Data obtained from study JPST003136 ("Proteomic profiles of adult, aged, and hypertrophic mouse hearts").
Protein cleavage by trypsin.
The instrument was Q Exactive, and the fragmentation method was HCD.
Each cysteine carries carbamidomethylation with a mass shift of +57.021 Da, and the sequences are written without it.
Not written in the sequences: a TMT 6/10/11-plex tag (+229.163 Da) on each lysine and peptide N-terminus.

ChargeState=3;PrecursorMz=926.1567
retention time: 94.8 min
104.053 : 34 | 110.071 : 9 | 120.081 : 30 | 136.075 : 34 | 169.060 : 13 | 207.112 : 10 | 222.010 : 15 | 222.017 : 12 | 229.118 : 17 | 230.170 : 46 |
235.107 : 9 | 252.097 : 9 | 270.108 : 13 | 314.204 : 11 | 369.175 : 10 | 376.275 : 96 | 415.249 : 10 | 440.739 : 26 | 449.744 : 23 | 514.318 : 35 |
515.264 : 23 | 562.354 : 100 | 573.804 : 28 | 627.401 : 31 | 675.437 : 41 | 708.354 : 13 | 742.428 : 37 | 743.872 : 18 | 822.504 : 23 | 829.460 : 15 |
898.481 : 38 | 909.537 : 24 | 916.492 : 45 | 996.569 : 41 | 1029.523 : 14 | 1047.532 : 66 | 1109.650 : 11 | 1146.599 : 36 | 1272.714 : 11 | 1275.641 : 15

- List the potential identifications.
  GQVIDSSMVEGTAYLSSFLWK 99%

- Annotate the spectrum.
  y2 = 562.354, y1 = 376.275, b8 = 1047.532, cleaved tag = 230.170, b7 = 916.492, y3 = 675.437, y6 = 996.569, b7-H2O = 898.481, b5 = 742.428, b9 = 1146.599, b3 = 514.318, Y immonium = 136.075, M immonium = 104.053, b4 = 627.401, F immonium = 120.081, y5 = 909.537, y4 = 822.504, int(ID) = 229.118, b6 = 829.460, b10 = 1275.641, b8-H2O = 1029.523, y7 = 1109.650, y8 = 1272.714, int(AY-CO) = 207.112, b2 = 415.249, int(AY) = 235.107

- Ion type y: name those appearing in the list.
  y1, y2, y3, y4, y5, y6, y7 and y8.

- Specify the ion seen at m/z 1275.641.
  The peak at m/z 1275.641 is b10: the first 10 residues (GQVIDSSMVE), charge 1+.

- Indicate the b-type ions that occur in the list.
  b2, b3, b4, b5, b6, b7, b8, b9 and b10.